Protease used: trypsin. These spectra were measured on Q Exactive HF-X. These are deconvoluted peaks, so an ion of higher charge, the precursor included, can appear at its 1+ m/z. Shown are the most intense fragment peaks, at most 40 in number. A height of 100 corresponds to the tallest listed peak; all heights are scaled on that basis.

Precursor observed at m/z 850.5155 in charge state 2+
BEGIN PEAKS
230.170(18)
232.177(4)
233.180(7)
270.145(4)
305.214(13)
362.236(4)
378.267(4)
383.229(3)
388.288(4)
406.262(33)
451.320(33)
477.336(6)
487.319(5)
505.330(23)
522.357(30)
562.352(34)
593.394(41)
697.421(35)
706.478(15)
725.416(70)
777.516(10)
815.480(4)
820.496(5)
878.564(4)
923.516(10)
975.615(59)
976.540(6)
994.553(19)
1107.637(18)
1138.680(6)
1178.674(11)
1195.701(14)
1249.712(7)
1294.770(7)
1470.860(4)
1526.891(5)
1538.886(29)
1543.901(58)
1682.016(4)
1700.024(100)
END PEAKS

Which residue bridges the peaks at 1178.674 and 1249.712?
The gap equals 71.038 and corresponds to alanine (A), which has a residue mass of 71.037.

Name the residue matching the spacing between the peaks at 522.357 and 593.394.
The difference is 71.037, which corresponds to alanine (A), residue mass 71.037.

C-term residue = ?
That is lysine (K).

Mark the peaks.
y1 +K[TMTpro] (451.320), y2 +A (522.357), y3 +A (593.394), y4 +I (706.478), y5 +A (777.516), y6 +T (878.564), y7 +P (975.615), y8 +Y (1138.680), y9 +G (1195.701), y10 +V (1294.770), b1 +[TMTpro]-T (406.262), b2 +V (505.330), b3 +G (562.352), b4 +Y (725.416), b6 +PT (923.516), b7 +A (994.553), b8 +I (1107.637), b9 +A (1178.674), b10 +A (1249.712), b2-H2O (487.319), b7-H2O (976.540), a1 (378.267), a2 (477.336), a4 (697.421), precursor (1700.024), int PTA (270.145), int PTAI (383.229), tag ion (305.214)

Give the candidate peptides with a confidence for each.
[TMTpro]-TVGYPTAIAAK[TMTpro] - 0.99

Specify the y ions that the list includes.
y1, y2, y3, y4, y5, y6, y7, y8, y9 and y10.

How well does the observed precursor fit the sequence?
m/z calculated: 850.5156. Resulting error: -0.1 ppm.